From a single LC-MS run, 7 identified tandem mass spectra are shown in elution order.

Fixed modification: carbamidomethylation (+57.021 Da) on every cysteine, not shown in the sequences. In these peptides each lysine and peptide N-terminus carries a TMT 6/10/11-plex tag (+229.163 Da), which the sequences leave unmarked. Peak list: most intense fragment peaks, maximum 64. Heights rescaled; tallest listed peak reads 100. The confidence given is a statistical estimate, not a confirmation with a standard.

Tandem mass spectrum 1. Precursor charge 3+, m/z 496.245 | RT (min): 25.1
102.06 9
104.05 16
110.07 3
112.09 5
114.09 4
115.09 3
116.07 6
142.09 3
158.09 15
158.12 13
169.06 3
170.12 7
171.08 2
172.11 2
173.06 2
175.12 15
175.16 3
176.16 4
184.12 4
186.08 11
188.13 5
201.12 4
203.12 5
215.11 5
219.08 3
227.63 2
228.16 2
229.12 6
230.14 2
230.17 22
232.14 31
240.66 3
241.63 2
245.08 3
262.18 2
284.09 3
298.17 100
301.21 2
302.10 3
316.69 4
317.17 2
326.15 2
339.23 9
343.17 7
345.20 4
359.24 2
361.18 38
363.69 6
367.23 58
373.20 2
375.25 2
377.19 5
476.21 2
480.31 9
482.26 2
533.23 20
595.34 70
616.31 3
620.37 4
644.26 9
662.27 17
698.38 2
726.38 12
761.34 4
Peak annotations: y1 +R at 175.12, y2 +G at 232.14, y3 +E at 361.18, y4 +D at 476.21, y5 +G at 533.23, y6 +E at 662.27, y7 +V at 761.34, b1 +H at 367.23, b1^2 at 184.12, b2 +I at 480.31, b2^2 at 240.66, b3 +D at 595.34, b3^2 at 298.17, b4 +M at 726.38, b4^2 at 363.69, y1-NH3 at 158.09, y2-NH3 at 215.11, y3-H2O at 343.17, y6-H2O at 644.26, a1 at 339.23, a4 at 698.38, internal GD at 173.06, internal ID-CO at 201.12, internal ID at 229.12, internal DE at 245.08, internal EGD-H2O at 284.09, internal EGD at 302.10, imm(E) at 102.06, imm(M) at 104.05, imm(H) at 110.07, imm(R-NH3) at 112.09, intact tag at 230.17
Best candidate: HIDMVEGDEGR [0.99]

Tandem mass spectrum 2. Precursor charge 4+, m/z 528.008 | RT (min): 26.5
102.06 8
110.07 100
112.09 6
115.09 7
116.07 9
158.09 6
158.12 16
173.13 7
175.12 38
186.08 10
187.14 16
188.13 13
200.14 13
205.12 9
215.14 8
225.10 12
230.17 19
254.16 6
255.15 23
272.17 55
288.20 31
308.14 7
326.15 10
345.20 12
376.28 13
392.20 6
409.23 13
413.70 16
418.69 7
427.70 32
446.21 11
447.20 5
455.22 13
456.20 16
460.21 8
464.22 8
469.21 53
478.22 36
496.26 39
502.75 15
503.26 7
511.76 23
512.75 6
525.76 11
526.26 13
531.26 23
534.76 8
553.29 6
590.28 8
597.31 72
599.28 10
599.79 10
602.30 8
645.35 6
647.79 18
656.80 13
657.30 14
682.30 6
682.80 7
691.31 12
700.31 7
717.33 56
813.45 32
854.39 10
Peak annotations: y1 +R at 175.12, y2 +P at 272.17, y3 +H at 409.23, y3^2 at 205.12, y4 +S at 496.26, y5 +T at 597.31, b1 +D at 345.20, b3 +GE at 531.26, b4 +A at 602.30, b5 +D at 717.33, b6 +H at 854.39, b6^2 at 427.70, b7^2 +T at 478.22, b8^2 +L at 534.76, b9^2 +E at 599.28, b10^2 +D at 656.80, b11^2 +S at 700.31, y1-NH3 at 158.09, y2-H2O at 254.16, y2-NH3 at 255.15, y3-NH3 at 392.20, b6-H2O^2 at 418.69, b7-H2O^2 at 469.21, b8-H2O^2 at 525.76, b9-H2O^2 at 590.28, b10-H2O^2 at 647.79, b11-H2O^2 at 691.31, a3 at 503.26, internal TL-CO at 187.14, internal TL at 215.14, internal SH at 225.10, internal TSH-H2O at 308.14, internal TSH at 326.15, imm(E) at 102.06, imm(H) at 110.07, imm(R-NH3) at 112.09, intact tag at 230.17, b8-H2O^2 isotope at 526.26, b9^2 isotope at 599.79, b10^2 isotope at 657.30
Best candidate: DGEADHTLEDSITSHPR [0.99]

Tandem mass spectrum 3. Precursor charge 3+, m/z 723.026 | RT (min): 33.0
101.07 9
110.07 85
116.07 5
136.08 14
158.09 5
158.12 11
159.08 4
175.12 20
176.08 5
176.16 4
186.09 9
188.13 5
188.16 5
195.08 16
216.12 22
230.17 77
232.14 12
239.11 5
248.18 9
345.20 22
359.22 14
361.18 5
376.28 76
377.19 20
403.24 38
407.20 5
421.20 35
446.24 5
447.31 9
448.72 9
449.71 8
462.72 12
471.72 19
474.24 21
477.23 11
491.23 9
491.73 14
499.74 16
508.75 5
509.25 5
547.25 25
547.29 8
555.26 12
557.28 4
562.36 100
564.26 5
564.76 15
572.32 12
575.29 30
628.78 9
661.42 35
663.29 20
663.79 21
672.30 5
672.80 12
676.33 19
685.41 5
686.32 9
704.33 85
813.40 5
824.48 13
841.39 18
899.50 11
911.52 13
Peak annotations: y1 +K at 376.28, y2 +W at 562.36, y3 +V at 661.42, y4 +Y at 824.48, y5 +S at 911.52, b1 +D at 345.20, b2 +E at 474.24, b3 +T at 575.29, b4 +E at 704.33, b5 +H at 841.39, b5^2 at 421.20, b6^2 +T at 471.72, b8^2 +GQ at 564.26, b9^2 +E at 628.78, b10^2 +S at 672.30, b3-H2O at 557.28, b4-H2O at 686.32, b6-H2O^2 at 462.72, b7-H2O^2 at 491.23, b8-H2O^2 at 555.26, b10-H2O^2 at 663.29, a2 at 446.24, a3 at 547.29, a4 at 676.33, a5 at 813.40, internal GQ-CO at 158.09, internal TG at 159.08, internal GQ at 186.09, internal HT at 239.11, imm(Q) at 101.07, imm(H) at 110.07, imm(Y) at 136.08, intact tag at 230.17, b10-H2O^2 isotope at 663.79
Best candidate: DETEHTGQESYVWK [0.90]

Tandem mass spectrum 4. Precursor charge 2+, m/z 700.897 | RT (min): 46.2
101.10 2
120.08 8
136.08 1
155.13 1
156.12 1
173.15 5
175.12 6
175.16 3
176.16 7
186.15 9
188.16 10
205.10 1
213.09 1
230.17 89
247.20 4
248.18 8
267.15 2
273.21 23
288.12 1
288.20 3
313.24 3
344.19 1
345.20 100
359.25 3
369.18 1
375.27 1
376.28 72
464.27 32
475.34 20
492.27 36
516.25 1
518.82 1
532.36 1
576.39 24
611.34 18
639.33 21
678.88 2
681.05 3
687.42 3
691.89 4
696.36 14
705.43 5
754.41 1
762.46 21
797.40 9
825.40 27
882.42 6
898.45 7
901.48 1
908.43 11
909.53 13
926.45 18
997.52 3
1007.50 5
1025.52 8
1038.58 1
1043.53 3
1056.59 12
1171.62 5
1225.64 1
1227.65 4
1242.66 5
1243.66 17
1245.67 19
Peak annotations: y1 +K at 376.28, y2 +V at 475.34, y3 +T at 576.39, y4 +E at 705.43, y5 +G at 762.46, y6 +F at 909.53, y7 +F at 1056.59, b1 +D at 345.20, b2 +F at 492.27, b3 +F at 639.33, b4 +G at 696.36, b5 +E at 825.40, b6 +T at 926.45, b7 +V at 1025.52, y1-NH3 at 359.25, y4-H2O at 687.42, y7-H2O at 1038.58, b6-H2O at 908.43, b7-H2O at 1007.50, a2 at 464.27, a3 at 611.34, a5 at 797.40, a6 at 898.45, a7 at 997.52, precursor-H2O^2 at 691.89, internal FG at 205.10, internal GET at 288.12, imm(F) at 120.08, intact tag at 230.17
Best candidate: DFFGETVK [0.99]

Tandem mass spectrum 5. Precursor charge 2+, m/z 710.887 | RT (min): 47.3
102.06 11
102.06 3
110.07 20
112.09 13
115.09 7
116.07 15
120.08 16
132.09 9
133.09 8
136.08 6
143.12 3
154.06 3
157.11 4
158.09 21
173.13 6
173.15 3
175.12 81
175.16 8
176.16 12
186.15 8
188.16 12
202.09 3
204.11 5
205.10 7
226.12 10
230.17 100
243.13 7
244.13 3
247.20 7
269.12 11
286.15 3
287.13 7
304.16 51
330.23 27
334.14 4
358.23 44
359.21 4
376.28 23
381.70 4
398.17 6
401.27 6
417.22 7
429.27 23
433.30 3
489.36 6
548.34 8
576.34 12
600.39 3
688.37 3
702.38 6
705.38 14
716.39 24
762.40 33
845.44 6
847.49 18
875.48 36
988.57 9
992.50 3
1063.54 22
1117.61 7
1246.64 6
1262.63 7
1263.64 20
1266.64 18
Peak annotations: y1 +R at 175.12, y2 +E at 304.16, y6 at 716.39, y7 +E at 845.44, y8 +F at 992.50, y9 +A at 1063.54, b1 +Q at 358.23, b2 +A at 429.27, b3 +F at 576.34, b4 +E at 705.38, b5 +G at 762.40, b6 +L at 875.48, b7 +L at 988.57, b8 +E at 1117.61, y1-H2O at 157.11, y1-NH3 at 158.09, y2-H2O at 286.15, y2-NH3 at 287.13, a1 at 330.23, a2 at 401.27, a3 at 548.34, a6 at 847.49, precursor-NH3^2 at 702.38, internal LE at 243.13, internal FEG at 334.14, imm(E) at 102.06, imm(R-NH3) at 112.09, imm(F) at 120.08, intact tag at 230.17
Best candidate: QAFEGLLEER [0.99]

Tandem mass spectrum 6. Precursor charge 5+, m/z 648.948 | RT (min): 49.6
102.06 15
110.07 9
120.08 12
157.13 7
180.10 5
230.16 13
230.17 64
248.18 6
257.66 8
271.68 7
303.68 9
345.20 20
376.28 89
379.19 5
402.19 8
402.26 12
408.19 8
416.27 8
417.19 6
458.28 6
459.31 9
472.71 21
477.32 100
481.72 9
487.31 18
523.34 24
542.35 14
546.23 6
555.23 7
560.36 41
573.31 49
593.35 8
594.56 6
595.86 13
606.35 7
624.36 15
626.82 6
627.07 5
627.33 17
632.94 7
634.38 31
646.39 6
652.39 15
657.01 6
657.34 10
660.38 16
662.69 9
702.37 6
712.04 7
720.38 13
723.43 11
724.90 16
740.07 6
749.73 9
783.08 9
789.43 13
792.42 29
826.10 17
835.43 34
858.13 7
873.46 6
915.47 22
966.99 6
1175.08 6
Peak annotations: y1 +K at 376.28, y2 +T at 477.32, y3 +M[+15.9949] at 624.36, b1 +D at 345.20, b2 +I at 458.28, b3 +D at 573.31, b4 +F at 720.38, b6^2 +LK at 595.86, b7^2 +E at 660.38, b8^2 +E at 724.90, b9^2 +E at 789.43, b11^2 +HD at 915.47, b12^3 +R at 662.69, b15^3 +FLE at 792.42, b16^3 +E at 835.43, y2-H2O at 459.31, y2-H2O^2 at 230.16, y3-CH4SO at 560.36, y3-H2O at 606.35, y3-H2O^2 at 303.68, b4-H2O at 702.37, internal KE at 487.31, imm(E) at 102.06, imm(H) at 110.07, imm(F) at 120.08, intact tag at 230.17
Best candidate: DIDFLKEEEHDRFLEEIM[+15.9949]TK [0.99]

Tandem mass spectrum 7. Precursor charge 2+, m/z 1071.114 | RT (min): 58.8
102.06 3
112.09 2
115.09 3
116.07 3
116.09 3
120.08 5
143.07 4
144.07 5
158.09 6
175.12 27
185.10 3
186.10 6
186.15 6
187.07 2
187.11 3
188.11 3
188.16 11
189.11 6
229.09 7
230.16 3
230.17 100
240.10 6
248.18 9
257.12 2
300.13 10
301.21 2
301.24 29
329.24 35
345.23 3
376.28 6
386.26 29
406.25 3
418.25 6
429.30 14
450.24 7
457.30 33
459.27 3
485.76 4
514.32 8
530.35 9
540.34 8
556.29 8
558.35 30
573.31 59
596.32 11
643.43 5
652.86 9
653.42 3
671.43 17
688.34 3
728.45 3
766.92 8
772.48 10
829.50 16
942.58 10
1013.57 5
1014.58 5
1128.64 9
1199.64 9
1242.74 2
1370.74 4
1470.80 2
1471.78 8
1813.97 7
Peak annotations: y1 +R at 175.12, y3 +AV at 345.23, y4 +N at 459.27, y5 +N at 573.31, y6 +D at 688.34, y9 +LVL at 1013.57, y11 +GE at 1199.64, y14 +TGI at 1470.80, b1 +V at 329.24, b2 +G at 386.26, b3 +A at 457.30, b4 +T at 558.35, b5 +L at 671.43, b6 +T at 772.48, b7 +G at 829.50, b8 +I at 942.58, b10 +GE at 1128.64, y1-NH3 at 158.09, y5-NH3 at 556.29, b4-H2O at 540.34, b5-H2O at 653.42, a1 at 301.24, a3 at 429.30, a4 at 530.35, a5 at 643.43, internal GE at 187.07, internal NN at 229.09, internal NNA at 300.13, imm(E) at 102.06, imm(R-NH3) at 112.09, intact tag at 230.17, y9 isotope at 1014.58
Best candidate: VGATLTGIGELVLDNNAVR [0.99]

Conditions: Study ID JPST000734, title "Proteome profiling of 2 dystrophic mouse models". Sample source (organism): Mus musculus. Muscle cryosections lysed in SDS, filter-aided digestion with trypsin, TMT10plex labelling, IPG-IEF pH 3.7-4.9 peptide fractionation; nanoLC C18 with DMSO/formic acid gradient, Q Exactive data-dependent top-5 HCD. Sample conditions: strain: C57BL/6 background; material: tibialis anterior muscle; health: mixed: healthy and Duchenne muscular dystrophy models; time: 80 weeks of age; multiplexed genotypes: wild type, mdx, mdx52 (3 mice each); fraction: IEF fraction 36. Digestion protease: trypsin. Setup: Q Exactive, HCD.